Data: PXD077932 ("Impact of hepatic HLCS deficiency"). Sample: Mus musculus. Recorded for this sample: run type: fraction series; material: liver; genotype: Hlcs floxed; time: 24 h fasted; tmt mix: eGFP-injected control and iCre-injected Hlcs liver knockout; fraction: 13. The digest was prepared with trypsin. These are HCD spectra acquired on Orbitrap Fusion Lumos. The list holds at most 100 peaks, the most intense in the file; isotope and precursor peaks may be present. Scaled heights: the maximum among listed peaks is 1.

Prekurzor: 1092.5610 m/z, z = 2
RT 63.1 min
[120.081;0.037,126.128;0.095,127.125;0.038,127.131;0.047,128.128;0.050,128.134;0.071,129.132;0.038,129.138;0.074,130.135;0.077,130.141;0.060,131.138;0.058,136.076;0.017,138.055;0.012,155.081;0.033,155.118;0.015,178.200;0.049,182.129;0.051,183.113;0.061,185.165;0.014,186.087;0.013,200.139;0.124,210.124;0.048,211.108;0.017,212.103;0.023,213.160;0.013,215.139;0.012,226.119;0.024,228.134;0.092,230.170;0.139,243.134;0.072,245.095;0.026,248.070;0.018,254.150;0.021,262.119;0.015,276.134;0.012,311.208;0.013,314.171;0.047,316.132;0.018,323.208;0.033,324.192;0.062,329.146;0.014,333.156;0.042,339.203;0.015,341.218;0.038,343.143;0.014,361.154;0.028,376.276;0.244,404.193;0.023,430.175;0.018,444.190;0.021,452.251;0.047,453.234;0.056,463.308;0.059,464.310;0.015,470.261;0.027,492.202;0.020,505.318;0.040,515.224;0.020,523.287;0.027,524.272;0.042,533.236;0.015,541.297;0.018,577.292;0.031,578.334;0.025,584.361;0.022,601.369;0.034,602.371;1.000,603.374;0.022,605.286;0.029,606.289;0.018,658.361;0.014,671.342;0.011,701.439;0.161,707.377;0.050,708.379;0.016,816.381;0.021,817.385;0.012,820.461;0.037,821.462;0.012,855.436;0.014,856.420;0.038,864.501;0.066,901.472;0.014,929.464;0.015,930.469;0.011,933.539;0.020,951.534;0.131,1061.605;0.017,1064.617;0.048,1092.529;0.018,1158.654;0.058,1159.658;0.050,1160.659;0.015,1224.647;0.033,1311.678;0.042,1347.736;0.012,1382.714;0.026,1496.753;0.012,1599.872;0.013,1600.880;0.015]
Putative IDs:
1. QVIEAFNASC(cam)LSYVPEK(tmt) | 99%
Mods: carbamidomethylation on C10 and a TMT 6/10/11-plex tag on K17; Theoretical neutral mass: 2183.1135 Da; Error: -2.8 ppm; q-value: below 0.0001; Taxon: Mus musculus; Measured neutral mass: 2183.107 Da; Order not shown by the fragments: Q1-V2
Peak identities: 120.081: Imm-F; 126.128: reporter ion; 127.125: reporter ion; 127.131: reporter ion; 128.128: reporter ion; 128.134: reporter ion; 129.132: reporter ion; 129.138: reporter ion; 130.135: reporter ion; 130.141: reporter ion; 131.138: reporter ion; 136.076: Imm-Y; 185.165: VI-CO internal; 186.087: NA internal; 200.139: a2; 210.124: b2-H2O; 211.108: b2-NH3; 213.160: VI internal; 215.139: IE-CO internal; 228.134: b2; 230.170: tag ion; 243.134: IE internal; 248.070: SC(cam) internal; 262.119: FN internal; 314.171: IEA internal; 323.208: b3-H2O; 324.192: b3-NH3; 333.156: AFN internal; 341.218: b3; 343.143: SC(cam)L-H2O internal; 361.154: SC(cam)L internal; 376.276: y1; 404.193: AFNA internal; 452.251: b4-H2O; 453.234: b4-NH3; 470.261: b4; 505.318: y2; 523.287: b5-H2O; 524.272: b5-NH3; 541.297: b5; 584.361: y3-H2O; 602.371: y3; 603.374: y3 13C; 671.342: b6-NH3; 701.439: y4; 855.436: b8-H2O; 856.420: b8-NH3; 864.501: y5; 951.534: y6; 1064.617: y7; 1224.647: y8; 1311.678: y9; 1382.714: y10; 1496.753: y11